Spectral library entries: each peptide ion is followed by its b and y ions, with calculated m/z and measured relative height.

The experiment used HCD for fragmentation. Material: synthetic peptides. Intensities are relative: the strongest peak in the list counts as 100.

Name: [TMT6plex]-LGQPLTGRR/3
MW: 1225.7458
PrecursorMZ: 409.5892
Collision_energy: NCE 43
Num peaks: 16
175.119 100 y1+
194.624 2 y3++
245.148 2 y4++
301.690 2 y5++
331.220 3 y2+
343.254 38 b1+
350.217 11 y6++
388.242 7 y3+
400.276 84 b2+
442.757 4 y8++
489.289 15 y4+
528.334 82 b3+
602.373 4 y5+
699.426 6 y6+
738.471 1 b5+
884.506 1 y8+

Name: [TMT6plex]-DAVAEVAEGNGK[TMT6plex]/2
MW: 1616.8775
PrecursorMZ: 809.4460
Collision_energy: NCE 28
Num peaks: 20
345.197 47 b1+
376.276 15 y1+
416.234 49 b2+
433.297 25 y2+
515.303 89 b3+
547.340 15 y3+
586.340 52 b4+
604.362 84 y4+
715.382 89 b5+
733.404 42 y5+
804.441 100 y6+
814.451 75 b6+
885.488 49 b7+
903.510 63 y7+
1014.531 70 b8+
1032.552 43 y8+
1103.589 91 y9+
1202.658 26 y10+
1242.616 11 b11+
1273.695 37 y11+

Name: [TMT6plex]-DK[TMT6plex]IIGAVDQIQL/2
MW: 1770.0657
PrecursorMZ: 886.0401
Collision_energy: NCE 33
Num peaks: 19
260.160 12 y2+
345.197 7 b1+
373.245 3 y3+
501.303 1 y4+
528.845 12 b6++
578.379 13 b7++
635.892 70 b8++
699.922 100 b9++
702.455 3 b2+
756.464 37 b10++
815.539 5 b3+
820.493 22 b11++
928.623 5 b4+
985.645 2 b5+
1056.682 4 b6+
1155.750 4 b7+
1270.777 6 b8+
1398.836 5 b9+
1511.920 2 b10+

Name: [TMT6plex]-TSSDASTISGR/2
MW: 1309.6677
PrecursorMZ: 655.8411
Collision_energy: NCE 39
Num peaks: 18
175.119 33 y1+
232.140 7 y2+
319.172 11 y3+
331.218 22 b1+
418.250 11 b2+
432.257 7 y4+
505.282 7 b3+
533.304 4 y5+
620.309 74 b4+
691.373 100 y7+
778.378 19 b6+
806.400 7 y8+
879.426 37 b7+
893.432 11 y9+
980.464 22 y10+
992.510 7 b8+
1079.542 7 b9+
1136.563 11 b10+

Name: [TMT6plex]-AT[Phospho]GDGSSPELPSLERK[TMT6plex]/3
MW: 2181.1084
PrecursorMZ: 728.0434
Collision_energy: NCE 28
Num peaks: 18
266.692 14 y2++
301.207 11 b1+
376.276 13 y1+
479.798 19 y6++
482.221 28 b2+
536.340 75 y7++
539.243 2 b3+
649.388 22 y9++
654.270 20 b4+
692.904 11 y10++
711.291 3 b5+
736.420 5 y11++
764.930 77 y12++
822.444 5 y13++
850.954 100 y14++
958.588 12 y6+
1111.451 10 b9+
1224.535 3 b10+